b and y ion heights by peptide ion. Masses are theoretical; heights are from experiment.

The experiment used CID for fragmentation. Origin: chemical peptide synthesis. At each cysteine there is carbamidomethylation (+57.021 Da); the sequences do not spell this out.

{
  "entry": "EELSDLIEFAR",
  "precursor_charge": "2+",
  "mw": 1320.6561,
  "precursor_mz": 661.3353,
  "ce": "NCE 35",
  "ms2": [[246.156, 8, "y2"], [259.092, 5, "b2"], [372.177, 2, "b3"], [393.224, 32, "y3"], [459.209, 2, "b4"], [475.751, 2, "y8++"], [522.267, 100, "y4"], [532.293, 13, "y9++"], [574.235, 7, "b5"], [596.814, 9, "y10++"], [635.351, 68, "y5"], [687.320, 8, "b6"], [748.435, 24, "y6"], [800.404, 15, "b7"], [863.462, 27, "y7"], [929.446, 6, "b8"], [950.494, 31, "y8"], [1063.578, 18, "y9"], [1076.515, 4, "b9"], [1147.552, 3, "b10"]]
}

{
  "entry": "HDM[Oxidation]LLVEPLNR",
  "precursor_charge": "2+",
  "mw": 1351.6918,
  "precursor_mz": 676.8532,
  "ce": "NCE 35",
  "ms2": [[253.093, 23, "b2"], [289.162, 2, "y2"], [364.208, 2, "y6++"], [400.129, 7, "b3"], [402.246, 2, "y3"], [499.299, 100, "y4"], [513.213, 26, "b4"], [550.810, 2, "y9++"], [589.797, 2, "b10++"], [608.324, 7, "y10++"], [626.297, 41, "b5"], [628.341, 74, "y5"], [725.365, 35, "b6"], [727.410, 81, "y6"], [840.494, 56, "y7"], [854.408, 55, "b7"], [951.460, 1, "b8"], [953.578, 33, "y8"], [1064.544, 2, "b9"], [1100.613, 32, "y9"], [1178.587, 6, "b10"], [1215.640, 20, "y10"]]
}

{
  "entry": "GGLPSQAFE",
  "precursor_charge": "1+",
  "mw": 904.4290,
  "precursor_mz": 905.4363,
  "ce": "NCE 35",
  "ms2": [[295.129, 2, "y2"], [494.225, 4, "y4"], [540.278, 9, "b6"], [581.257, 1, "y5"], [611.315, 30, "b7"], [678.309, 100, "y6"], [758.383, 66, "b8"], [791.393, 9, "y7"], [848.415, 2, "y8"]]
}

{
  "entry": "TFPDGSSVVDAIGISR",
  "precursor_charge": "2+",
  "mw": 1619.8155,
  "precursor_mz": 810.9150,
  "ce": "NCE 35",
  "ms2": [[432.257, 5, "y4"], [545.341, 1, "y5"], [616.378, 2, "y6"], [686.857, 100, "y14++"], [731.405, 4, "y7"], [760.391, 1, "y15++"], [791.357, 2, "b8"], [830.473, 6, "y8"], [929.541, 2, "y9"], [1016.573, 3, "y10"], [1160.627, 2, "y12"], [1189.573, 2, "b12"], [1359.679, 1, "b14"], [1372.707, 5, "y14"]]
}

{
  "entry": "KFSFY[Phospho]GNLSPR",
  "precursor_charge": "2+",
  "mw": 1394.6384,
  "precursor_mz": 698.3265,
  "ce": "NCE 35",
  "ms2": [[272.172, 19, "y2"], [276.171, 26, "b2"], [359.204, 28, "y3"], [363.203, 6, "b3"], [462.686, 1, "b7++"], [472.288, 8, "y4"], [510.271, 5, "b4"], [517.229, 11, "y8++"], [519.228, 4, "b8++"], [560.745, 6, "y9++"], [562.744, 2, "b9++"], [586.331, 5, "y5"], [611.271, 3, "b10++"], [634.279, 43, "y10++"], [643.352, 20, "y6"], [753.301, 6, "b5"], [810.322, 3, "b6"], [886.382, 26, "y7"], [924.365, 6, "b7"], [1033.450, 37, "y8"], [1037.449, 22, "b8"], [1120.482, 100, "y9"], [1124.481, 20, "b9"], [1221.534, 5, "b10"], [1267.551, 47, "y10"]]
}

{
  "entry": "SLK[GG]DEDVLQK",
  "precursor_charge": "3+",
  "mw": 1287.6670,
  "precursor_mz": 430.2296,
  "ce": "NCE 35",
  "ms2": [[147.113, 3, "y1"], [201.123, 18, "b2"], [222.134, 2, "b3++"], [244.166, 6, "y4++"], [275.171, 9, "y2"], [279.648, 4, "b4++"], [301.679, 4, "y5++"], [344.169, 8, "b5++"], [366.200, 2, "y6++"], [388.255, 52, "y3"], [401.682, 16, "b6++"], [423.714, 5, "y7++"], [443.261, 6, "b3"], [451.217, 11, "b7++"], [487.324, 19, "y4"], [544.783, 100, "y8++"], [558.288, 5, "b4"], [571.788, 4, "b9++"], [601.325, 3, "y9++"], [602.351, 24, "y5"], [687.331, 4, "b5"], [731.393, 3, "y6"], [802.358, 8, "b6"], [846.420, 2, "y7"], [901.426, 3, "b7"]]
}

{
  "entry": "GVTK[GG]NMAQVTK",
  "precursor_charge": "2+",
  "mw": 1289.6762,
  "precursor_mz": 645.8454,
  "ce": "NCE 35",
  "ms2": [[248.160, 14, "y2"], [258.145, 2, "b3"], [347.229, 12, "y3"], [475.287, 15, "y4"], [500.283, 11, "b4"], [517.277, 17, "y8++"], [546.325, 19, "y5"], [567.800, 100, "y9++"], [572.793, 4, "b10++"], [614.326, 7, "b5"], [617.335, 13, "y10++"], [677.365, 13, "y6"], [745.366, 9, "b6"], [791.408, 35, "y7"], [816.403, 10, "b7"], [944.462, 13, "b8"], [1033.546, 6, "y8"], [1043.530, 21, "b9"], [1134.594, 4, "y9"], [1144.578, 14, "b10"]]
}

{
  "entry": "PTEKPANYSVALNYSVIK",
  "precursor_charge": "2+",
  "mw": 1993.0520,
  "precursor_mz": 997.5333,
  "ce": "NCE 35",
  "ms2": [[328.150, 4, "b3"], [359.265, 2, "y3"], [446.297, 4, "y4"], [456.245, 11, "b4"], [553.298, 1, "b5"], [609.361, 2, "y5"], [624.335, 4, "b6"], [685.869, 1, "y12++"], [693.357, 2, "b13++"], [721.388, 2, "y13++"], [723.404, 8, "y6"], [738.378, 5, "b7"], [769.914, 3, "y14++"], [774.888, 3, "b14++"], [818.404, 1, "b15++"], [833.962, 17, "y15++"], [836.488, 7, "y7"], [867.938, 3, "b16++"], [898.483, 8, "y16++"], [901.441, 8, "b8"], [907.525, 15, "y8"], [924.481, 3, "b17++"], [949.007, 5, "y17++"], [988.473, 31, "b9"], [1006.593, 3, "y9"], [1087.542, 8, "b10"], [1093.625, 19, "y10"], [1158.579, 5, "b11"], [1256.688, 10, "y11"], [1271.663, 9, "b12"], [1370.731, 8, "y12"], [1385.706, 3, "b13"], [1441.769, 5, "y13"], [1538.821, 100, "y14"], [1548.769, 4, "b14"], [1635.801, 1, "b15"], [1666.916, 1, "y15"], [1734.870, 5, "b16"]]
}